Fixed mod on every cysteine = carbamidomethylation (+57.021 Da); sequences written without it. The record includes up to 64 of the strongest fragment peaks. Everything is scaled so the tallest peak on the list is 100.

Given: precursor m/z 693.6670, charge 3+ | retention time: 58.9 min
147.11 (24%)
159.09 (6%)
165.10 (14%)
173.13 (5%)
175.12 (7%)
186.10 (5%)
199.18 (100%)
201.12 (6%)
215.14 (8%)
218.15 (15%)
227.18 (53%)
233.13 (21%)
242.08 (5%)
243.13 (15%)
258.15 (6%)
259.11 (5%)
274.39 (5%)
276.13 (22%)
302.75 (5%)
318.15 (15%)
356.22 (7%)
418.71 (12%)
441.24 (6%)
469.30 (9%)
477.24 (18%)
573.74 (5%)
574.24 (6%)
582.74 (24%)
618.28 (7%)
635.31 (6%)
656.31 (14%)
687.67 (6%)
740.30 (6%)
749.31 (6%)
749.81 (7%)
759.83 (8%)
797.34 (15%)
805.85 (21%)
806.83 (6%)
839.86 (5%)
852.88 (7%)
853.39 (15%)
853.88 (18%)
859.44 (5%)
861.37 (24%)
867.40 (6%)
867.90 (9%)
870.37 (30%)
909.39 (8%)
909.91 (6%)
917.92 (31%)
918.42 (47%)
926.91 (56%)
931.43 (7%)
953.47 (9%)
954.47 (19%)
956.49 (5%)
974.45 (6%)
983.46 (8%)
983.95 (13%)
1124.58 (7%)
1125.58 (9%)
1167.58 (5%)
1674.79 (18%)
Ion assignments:
* 147.11 = y1
* 199.18 = a2
* 201.12 = y2-17
* 215.14 = int IE-28
* 218.15 = y2
* 227.18 = b2
* 243.13 = int IE
* 469.30 = b4
* 618.28 = y18^3
* 687.67 = precursor-18^3
* 740.30 = y15-18^2
* 749.31 = y15^2
* 797.34 = y16-17^2
* 805.85 = y16^2
* 861.37 = y17-18^2
* 867.40 = b17^2
* 870.37 = y17^2
* 917.92 = y18-18^2
* 918.42 = y18-18^2+i
* 926.91 = y18^2
* 931.43 = b18^2
* 953.47 = b8
* 974.45 = y19-18^2
* 983.46 = y19^2
Peptide matches:
1. LLIEIFADHAGQSGGGEQAK and a calcium ion in place of two protons (+37.947 Da), position not fixed by the fragments, high, 90%
Measured neutral mass: 2077.979 Da

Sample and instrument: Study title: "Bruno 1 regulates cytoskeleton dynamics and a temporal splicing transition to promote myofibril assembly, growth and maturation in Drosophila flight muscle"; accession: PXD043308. Species: Drosophila melanogaster. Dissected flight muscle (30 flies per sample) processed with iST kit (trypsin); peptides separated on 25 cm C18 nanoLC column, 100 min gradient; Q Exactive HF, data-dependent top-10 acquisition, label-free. Recorded for this sample: material: flight muscle. Proteins were proteolysed with trypsin. Spectra from Q Exactive HF, fragmentation method HCD.